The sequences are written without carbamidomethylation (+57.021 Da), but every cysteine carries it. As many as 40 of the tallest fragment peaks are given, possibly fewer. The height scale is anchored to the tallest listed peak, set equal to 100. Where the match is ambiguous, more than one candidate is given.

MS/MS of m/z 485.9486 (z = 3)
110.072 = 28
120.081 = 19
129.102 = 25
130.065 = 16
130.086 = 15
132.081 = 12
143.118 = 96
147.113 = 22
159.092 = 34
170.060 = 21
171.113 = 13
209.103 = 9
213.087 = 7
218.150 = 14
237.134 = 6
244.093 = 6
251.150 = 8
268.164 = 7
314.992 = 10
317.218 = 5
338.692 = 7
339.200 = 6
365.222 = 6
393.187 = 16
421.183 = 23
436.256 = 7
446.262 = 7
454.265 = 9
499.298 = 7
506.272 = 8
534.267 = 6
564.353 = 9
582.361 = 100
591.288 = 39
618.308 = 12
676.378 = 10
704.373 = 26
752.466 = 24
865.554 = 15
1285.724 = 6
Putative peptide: GLPDAHLGLPPGLAK
Estimated probability: 99%
Mass error: -0.4 ppm
Intensity explained: 71%
Cleavages seen: 7 of 14
Protein match: Protein Wiz (WIZ, O95785)
Residues: 919-933
Organism: Homo sapiens
Observed mass: 1454.824 Da
Residues the ladder does not order: G1-L2, D4-H6, G8-L9, P10-L13
Fragment matches: 110.072: imm H; 129.102: y1-H2O; 130.086: y1-NH3; 143.118: a2; 147.113: y1; 171.113: b2; 209.103: internal-AH; 213.087: internal-PD; 218.150: y2; 251.150: internal-HL; 268.164: b3; 339.200: internal-PGLA; 421.183: internal-PDAH; 436.256: internal-PPGLA; 534.267: internal-PDAHL; 582.361: y6; 591.288: b6; 676.378: a7; 704.373: b7; 752.466: y8; 865.554: y9; 1285.724: y13

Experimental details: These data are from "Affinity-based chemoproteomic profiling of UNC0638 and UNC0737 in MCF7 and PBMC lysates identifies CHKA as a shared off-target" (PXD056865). The sample is from Homo sapiens. The peptides come from proteins digested with trypsin. Mass spectrometer used: Q Exactive. Fragment peaks have been charge-reduced to 1+ wherever their charge could be determined.